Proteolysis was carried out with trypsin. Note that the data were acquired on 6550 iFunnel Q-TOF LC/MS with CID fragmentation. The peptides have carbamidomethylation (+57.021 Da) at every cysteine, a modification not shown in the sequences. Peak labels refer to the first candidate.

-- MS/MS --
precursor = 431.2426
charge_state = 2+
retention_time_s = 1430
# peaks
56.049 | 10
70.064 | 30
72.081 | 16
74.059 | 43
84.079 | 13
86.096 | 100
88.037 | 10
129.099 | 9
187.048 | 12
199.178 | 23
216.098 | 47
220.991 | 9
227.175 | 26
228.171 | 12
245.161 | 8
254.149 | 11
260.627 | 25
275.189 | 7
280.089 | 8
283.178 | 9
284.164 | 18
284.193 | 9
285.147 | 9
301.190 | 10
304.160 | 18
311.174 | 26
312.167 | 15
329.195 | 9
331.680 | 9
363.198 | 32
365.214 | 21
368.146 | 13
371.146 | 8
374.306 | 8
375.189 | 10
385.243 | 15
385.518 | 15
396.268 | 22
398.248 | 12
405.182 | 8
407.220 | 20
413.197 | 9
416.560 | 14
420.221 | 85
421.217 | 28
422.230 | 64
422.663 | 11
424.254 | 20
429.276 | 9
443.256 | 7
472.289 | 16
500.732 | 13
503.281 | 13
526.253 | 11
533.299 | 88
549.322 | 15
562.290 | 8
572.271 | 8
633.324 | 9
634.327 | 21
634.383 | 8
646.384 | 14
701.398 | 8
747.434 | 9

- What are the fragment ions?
  363.198 (y3); 420.221 (y4); 533.299 (y5); 646.384 (y6); 747.434 (y7); 216.098 (b3); 365.214 (y7-H2O++); 311.174 (b4-H2O); 424.254 (b5-H2O); 422.230 (prec-H2O++); 199.178 (internal IL-CO); 227.175 (internal IL); 385.243 (internal GTIL); 74.059 (imm(T)); 86.096 (imm(L/I))

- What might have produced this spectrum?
  GGTILGTSR
Probability correct: 99%

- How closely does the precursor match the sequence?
  The expected m/z is 431.2431, making the error -1.1 ppm.

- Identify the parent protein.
  ATP-dependent 6-phosphofructokinase (PFK, W9RMC9, Morus notabilis), residues 156 to 164.